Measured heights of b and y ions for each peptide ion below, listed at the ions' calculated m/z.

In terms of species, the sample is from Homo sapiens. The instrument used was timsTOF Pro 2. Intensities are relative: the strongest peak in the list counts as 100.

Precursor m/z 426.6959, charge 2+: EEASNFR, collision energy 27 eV
#1 322.187;39 [y2]
#2 436.230;26 [y3]
#3 523.262;53 [y4]
#4 594.299;100 [y5]
#5 723.342;22 [y6]

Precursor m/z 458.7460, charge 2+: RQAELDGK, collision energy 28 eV
#1 319.161;54 [y3]
#2 356.204;15 [b3]
#3 432.245;55 [y4]
#4 485.247;39 [b4]
#5 561.288;35 [y5]
#6 598.331;52 [b5]
#7 632.325;30 [y6]
#8 713.358;100 [b6]
#9 760.384;40 [y7]
#10 770.379;42 [b7]

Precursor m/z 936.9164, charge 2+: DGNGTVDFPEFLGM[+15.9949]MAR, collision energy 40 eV
#1 344.120;86 [b4]
#2 377.197;83 [y3]
#3 445.168;89 [b5]
#4 524.232;84 [y4]
#5 544.236;50 [b6]
#6 581.253;48 [y5]
#7 659.263;77 [b7]
#8 694.337;48 [y6]
#9 806.332;100 [b8]
#10 841.406;53 [y7]
#11 903.384;45 [b9]
#12 970.448;48 [y8]
#13 1032.427;62 [b10]
#14 1067.501;58 [y9]
#15 1214.570;73 [y10]
#16 1292.579;51 [b12]
#17 1329.597;26 [y11]
#18 1428.665;52 [y12]
#19 1496.636;59 [b14]

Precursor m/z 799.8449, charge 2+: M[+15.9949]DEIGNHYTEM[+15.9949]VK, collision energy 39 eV
#1 392.112;87 [b3]
#2 505.196;100 [b4]
#3 623.307;59 [y5]
#4 676.261;76 [b6]
#5 786.370;26 [y6]
#6 813.320;56 [b7]
#7 923.429;38 [y7]
#8 976.383;12 [b8]
#9 1037.472;58 [y8]
#10 1094.494;11 [y9]
#11 1206.473;37 [b10]
#12 1207.578;49 [y10]

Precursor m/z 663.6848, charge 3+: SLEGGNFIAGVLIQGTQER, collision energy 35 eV
#1 330.166;51 [b3]
#2 359.678;19 [y6^2]
#3 416.220;45 [y7^2]
#4 432.220;50 [y3]
#5 533.268;38 [y4]
#6 550.807;34 [y10^2]
#7 558.252;12 [b6]
#8 590.289;100 [y5]
#9 705.320;38 [b7]
#10 718.348;74 [y6]
#11 818.404;14 [b8]
#12 831.432;57 [y7]
#13 944.516;58 [y8]
#14 946.463;65 [b10]
#15 951.508;18 [y18^2]
#16 1043.584;26 [y9]
#17 1045.531;19 [b11]
#18 1100.606;42 [y10]
#19 1158.615;15 [b12]
#20 1171.643;5 [y11]
#21 1284.727;30 [y12]

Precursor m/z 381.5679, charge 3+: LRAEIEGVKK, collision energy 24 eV
#1 270.192;19 [b2]
#2 275.208;6 [y2]
#3 341.230;16 [b3]
#4 431.298;19 [y4]
#5 470.272;100 [b4]
#6 498.795;16 [b9^2]
#7 515.306;20 [y9^2]
#8 560.340;46 [y5]
#9 583.356;35 [b5]
#10 673.424;7 [y6]
#11 712.399;20 [b6]
#12 769.420;15 [b7]
#13 868.489;19 [b8]